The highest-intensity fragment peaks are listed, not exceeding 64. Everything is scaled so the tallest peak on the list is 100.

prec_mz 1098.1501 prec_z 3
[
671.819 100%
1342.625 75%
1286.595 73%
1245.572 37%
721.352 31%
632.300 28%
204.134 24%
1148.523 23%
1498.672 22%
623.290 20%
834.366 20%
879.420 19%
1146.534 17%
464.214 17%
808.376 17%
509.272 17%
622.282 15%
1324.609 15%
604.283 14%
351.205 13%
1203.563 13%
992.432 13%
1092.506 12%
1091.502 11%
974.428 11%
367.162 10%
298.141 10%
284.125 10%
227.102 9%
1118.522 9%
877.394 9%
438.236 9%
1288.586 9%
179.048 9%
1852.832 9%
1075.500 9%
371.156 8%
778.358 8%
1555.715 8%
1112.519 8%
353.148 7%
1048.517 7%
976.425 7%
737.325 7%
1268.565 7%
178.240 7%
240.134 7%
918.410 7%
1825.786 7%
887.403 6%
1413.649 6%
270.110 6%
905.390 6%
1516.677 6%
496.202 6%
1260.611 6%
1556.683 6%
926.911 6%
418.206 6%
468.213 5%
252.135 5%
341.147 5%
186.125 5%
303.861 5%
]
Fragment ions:
mz,ion
204.134,y2
351.205,y3
438.236,y4
509.272,y5
721.352,y7
808.376,y8
879.420,y9
1091.502,y11
1148.523,y12
1245.572,y13
623.290,y13++
1342.625,y14
671.819,y14++
1413.649,y15
632.300,b6
1075.500,b11
1146.534,b12
1203.563,b13
186.125,y2-H2O
976.425,y10-H2O
1324.609,y14-H2O
1286.595,b14-H3PO4
1498.672,b16-H3PO4
1555.715,b17-H3PO4
778.358,b17-H3PO4++
1852.832,b20-H3PO4
926.911,b20-H3PO4++
227.102,internal PE
252.135,internal PPG
270.110,internal PDG
284.125,internal GPE
298.141,internal PEA
341.147,internal GPDA
367.162,internal PDGP
371.156,internal PDAS
464.214,internal PPGPD
496.202,internal PDGPE
1092.506,y11 M+1
Hits:
1) SSTEARPGTSTAGT[Phospho]PDGPEAPPGPDASPDASFGK (prob. 0.99)
Modified residues: phosphorylation on T14
Formula: C134H207N38O57P
Precursor mass error: +2.4 ppm
Explained intensity: 77%
Observed mass: 3291.428 Da
Order taken from the database: S1-R6, P7-T11, T14-E19, P24-D25, P28-D29, G33-K34

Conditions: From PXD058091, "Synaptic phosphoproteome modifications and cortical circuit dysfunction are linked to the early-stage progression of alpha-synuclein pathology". Origin (species): Mus musculus. Experimental condition: strain: C57; material: sensorimotor cortex homogenate; treatment: monomeric alpha-synuclein (control); time: 3 months post-injection; extract: phosphopeptide enrichment (PolyMAC). Digest: trypsin. Mass spectrometer: Orbitrap Fusion Lumos. Fragmentation method: HCD.